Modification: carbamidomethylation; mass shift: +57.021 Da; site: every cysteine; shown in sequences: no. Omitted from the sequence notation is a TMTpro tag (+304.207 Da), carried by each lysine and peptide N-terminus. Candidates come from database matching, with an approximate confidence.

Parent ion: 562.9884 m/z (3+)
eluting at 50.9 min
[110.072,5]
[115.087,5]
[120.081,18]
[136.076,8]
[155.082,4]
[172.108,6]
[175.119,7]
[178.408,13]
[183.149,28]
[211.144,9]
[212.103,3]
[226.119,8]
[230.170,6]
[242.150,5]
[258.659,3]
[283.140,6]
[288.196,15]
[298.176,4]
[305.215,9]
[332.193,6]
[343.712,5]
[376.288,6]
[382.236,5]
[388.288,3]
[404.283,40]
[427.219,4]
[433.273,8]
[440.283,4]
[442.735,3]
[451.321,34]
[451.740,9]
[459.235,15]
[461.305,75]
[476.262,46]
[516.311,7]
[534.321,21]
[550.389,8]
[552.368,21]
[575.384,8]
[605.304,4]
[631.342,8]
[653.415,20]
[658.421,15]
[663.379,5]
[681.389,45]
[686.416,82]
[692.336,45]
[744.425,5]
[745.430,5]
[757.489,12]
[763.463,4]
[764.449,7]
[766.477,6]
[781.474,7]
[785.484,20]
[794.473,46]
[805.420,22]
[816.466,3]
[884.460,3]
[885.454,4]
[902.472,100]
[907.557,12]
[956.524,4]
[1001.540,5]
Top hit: VGPQVPLSEPGFR
P(correct): 99%
PTMs: only the fixed ones | Calculated monoisotopic mass: 1685.9425 Da | Share of listed intensity explained: 62% | Cleavages seen: 9 of 12 | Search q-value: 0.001 | Protein's organism: Homo sapiens | Neutral mass: 1685.943 Da
Labelled peaks: 120.081 -> imm. F | 155.082 -> internal-GP | 175.119 -> y1 | 183.149 -> internal-PL-CO | 211.144 -> internal-PL | 226.119 -> internal-PQ | 283.140 -> internal-GPQ | 298.176 -> internal-PLS | 305.215 -> cleaved tag | 376.288 -> a1 | 404.283 -> b1 | 427.219 -> internal-PLSE | 442.735 -> y8-H2O^2 | 451.740 -> y8^2 | 459.235 -> y4-NH3 | 461.305 -> b2 | 476.262 -> y4 | 605.304 -> y5 | 658.421 -> a4 | 686.416 -> b4 | 692.336 -> y6 | 757.489 -> a5 | 785.484 -> b5 | 805.420 -> y7 | 884.460 -> y8-H2O | 885.454 -> y8-NH3 | 902.472 -> y8 | 1001.540 -> y9
Another precursor seems to contribute: QTFLLQTTK (3+, m/z 563.35): 451.321 -> y1 | 534.321 -> b2 | 552.368 -> y2 | 653.415 -> y3 | 681.389 -> b3 | 781.474 -> y4 | 794.473 -> b4 | 907.557 -> b5

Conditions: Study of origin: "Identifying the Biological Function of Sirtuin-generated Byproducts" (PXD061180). Sample organism: Homo sapiens. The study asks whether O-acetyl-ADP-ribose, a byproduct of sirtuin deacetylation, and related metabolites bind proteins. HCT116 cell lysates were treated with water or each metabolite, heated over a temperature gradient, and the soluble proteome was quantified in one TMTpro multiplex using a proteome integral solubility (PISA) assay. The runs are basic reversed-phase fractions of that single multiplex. Experimental condition: strain: HCT116; material: cell lysate; extract: soluble fraction after 48-58 °C heat gradient; multiplexed treatments: water control, O-acetyl-ADP-ribose, ADP-ribose, nicotinamide, NAD, AMP (1 mM each). Proteins were digested with trypsin. MS2 spectra: HCD, acquired on Orbitrap Fusion Lumos.